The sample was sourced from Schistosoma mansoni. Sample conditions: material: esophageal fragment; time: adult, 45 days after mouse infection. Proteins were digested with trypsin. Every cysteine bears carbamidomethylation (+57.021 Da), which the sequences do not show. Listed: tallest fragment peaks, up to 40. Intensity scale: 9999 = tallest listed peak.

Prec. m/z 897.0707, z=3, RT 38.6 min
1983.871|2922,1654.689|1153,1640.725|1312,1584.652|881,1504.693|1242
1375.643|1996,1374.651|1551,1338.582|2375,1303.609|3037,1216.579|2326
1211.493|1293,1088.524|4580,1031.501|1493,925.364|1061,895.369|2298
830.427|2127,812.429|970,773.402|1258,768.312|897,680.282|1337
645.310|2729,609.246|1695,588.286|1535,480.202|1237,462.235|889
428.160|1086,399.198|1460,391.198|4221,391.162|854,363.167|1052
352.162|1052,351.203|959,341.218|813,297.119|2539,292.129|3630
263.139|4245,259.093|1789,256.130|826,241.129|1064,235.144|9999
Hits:
* VYQAGGMPGGMHEASGAGGGSGKGPTIEE (probable, 90%)
Modified residues: none; Theoretical neutral mass: 2688.1908 Da; Bonds covered: 12 of 28
Identified fragments: 235.144 is a2 | 256.130 is int(GPT) | 259.093 is y2-18 | 263.139 is b2 | 292.129 is int(YQ) | 363.167 is int(YQA) | 391.198 is b3 | 462.235 is b4 | 480.202 is int(PGGMH) | 588.286 is y5 | 609.246 is int(PGGMHE) | 645.310 is y6 | 773.402 is y7 | 830.427 is y8 | 1031.501 is y11 | 1088.524 is y12 | 1216.579 is y14 | 1303.609 is y15 | 1374.651 is y16 | 1375.643 is y16+i | 1584.652 is b17-17